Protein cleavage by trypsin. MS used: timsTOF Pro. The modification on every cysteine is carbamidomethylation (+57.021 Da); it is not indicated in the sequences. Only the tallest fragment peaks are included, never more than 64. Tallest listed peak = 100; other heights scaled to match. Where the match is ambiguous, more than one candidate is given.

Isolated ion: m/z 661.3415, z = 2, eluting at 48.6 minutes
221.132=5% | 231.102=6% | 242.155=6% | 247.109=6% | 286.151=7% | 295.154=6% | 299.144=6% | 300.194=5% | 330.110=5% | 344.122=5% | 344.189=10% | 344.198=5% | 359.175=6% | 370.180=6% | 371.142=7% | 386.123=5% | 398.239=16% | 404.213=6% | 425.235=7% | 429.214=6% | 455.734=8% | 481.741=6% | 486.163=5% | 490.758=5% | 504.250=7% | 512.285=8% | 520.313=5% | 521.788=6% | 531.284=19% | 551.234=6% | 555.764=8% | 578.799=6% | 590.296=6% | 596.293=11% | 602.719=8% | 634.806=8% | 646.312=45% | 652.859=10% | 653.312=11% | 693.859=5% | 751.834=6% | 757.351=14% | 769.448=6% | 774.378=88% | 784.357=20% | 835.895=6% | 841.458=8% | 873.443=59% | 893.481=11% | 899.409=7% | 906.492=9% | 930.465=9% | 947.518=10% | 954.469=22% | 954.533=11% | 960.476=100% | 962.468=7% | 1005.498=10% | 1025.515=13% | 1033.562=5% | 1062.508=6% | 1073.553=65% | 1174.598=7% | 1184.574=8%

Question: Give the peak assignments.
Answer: 531.284 is y4 | 646.312 is y5 +D | 774.378 is y6 +Q | 873.443 is y7 +V | 960.476 is y8 +S | 1073.553 is y9 +L | 1174.598 is y10 +T | 757.351 is y6-NH3 | 578.799 is y10-H2O^2+ | 344.198 is b3-H2O | 221.132 is a2

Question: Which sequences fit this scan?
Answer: FTLSVQDQEVR
Match confidence: 99%